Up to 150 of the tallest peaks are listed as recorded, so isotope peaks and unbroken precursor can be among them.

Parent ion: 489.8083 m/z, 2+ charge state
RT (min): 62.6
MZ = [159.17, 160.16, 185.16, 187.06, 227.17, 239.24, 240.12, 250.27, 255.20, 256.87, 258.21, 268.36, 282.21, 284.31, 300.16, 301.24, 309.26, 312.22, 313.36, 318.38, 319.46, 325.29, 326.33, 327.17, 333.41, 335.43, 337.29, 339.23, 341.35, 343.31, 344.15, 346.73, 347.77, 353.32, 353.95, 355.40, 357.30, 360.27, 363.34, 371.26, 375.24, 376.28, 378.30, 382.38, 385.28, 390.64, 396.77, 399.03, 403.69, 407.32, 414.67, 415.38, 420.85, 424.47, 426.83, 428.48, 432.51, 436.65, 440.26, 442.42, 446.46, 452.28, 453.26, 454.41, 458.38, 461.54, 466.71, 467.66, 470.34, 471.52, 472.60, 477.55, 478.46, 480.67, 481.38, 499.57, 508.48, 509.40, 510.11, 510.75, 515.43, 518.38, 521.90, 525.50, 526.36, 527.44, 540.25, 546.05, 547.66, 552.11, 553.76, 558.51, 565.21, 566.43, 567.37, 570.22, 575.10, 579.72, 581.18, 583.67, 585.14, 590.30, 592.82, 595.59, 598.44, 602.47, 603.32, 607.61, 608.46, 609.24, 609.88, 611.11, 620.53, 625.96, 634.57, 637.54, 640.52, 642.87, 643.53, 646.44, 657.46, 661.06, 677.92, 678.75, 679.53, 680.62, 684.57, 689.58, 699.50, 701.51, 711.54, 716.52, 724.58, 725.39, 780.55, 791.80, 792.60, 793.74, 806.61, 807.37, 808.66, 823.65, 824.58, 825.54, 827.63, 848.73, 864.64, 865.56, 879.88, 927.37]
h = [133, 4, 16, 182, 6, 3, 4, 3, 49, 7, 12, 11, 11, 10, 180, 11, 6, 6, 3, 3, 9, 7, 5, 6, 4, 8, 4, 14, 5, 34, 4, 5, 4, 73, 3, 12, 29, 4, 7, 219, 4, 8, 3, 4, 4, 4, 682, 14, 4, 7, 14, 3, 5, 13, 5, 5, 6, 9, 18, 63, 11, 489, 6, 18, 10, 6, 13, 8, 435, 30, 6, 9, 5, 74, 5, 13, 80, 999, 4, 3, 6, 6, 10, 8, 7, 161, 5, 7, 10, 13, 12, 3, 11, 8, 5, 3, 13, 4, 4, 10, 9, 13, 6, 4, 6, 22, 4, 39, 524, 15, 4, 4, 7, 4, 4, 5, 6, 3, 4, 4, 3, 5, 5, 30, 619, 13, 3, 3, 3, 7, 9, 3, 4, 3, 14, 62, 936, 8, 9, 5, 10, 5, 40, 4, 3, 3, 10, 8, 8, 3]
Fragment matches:
| m/z | ion |
|---|---|
| 452.28 | y4+ |
| 509.40 | y5+ |
| 255.20 | y5++ |
| 608.46 | y6+ |
| 679.53 | y7+ |
| 792.60 | y8+ |
| 396.77 | y8++ |
| 187.06 | b2+ |
| 300.16 | b3+ |
| 371.26 | b4+ |
| 470.34 | b5+ |
| 527.44 | b6+ |
| 824.58 | b9+ |
| 353.32 | b4-H2O+ |
| 159.17 | a2+ |
| 343.31 | a4+ |
| 442.42 | a5+ |
| 453.26 | y4+ M+1 |
| 471.52 | b5+ M+1 |
| 680.62 | y7+ M+1 |
| 793.74 | y8+ M+1 |
| 825.54 | b9+ M+1 |
Call: SVIAVGPSLK[+8.0142] (confident, 99%)
Modifications: a heavy SILAC label on K10 | Intensity explained: 83% | Backbone bonds with an ion: 6 of 9 | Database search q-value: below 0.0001 | Measured neutral mass: 977.602 Da | Order taken from the database: S1-V2, P7-L9

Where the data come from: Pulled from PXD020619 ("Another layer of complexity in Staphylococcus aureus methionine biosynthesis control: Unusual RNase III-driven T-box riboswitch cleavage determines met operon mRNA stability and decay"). Source species: Staphylococcus aureus subsp. aureus str. Newman. enzyme=trypsin. Note that fragmentation was by CID. Fragments were measured at unit resolution, so match them within 0.5 m/z.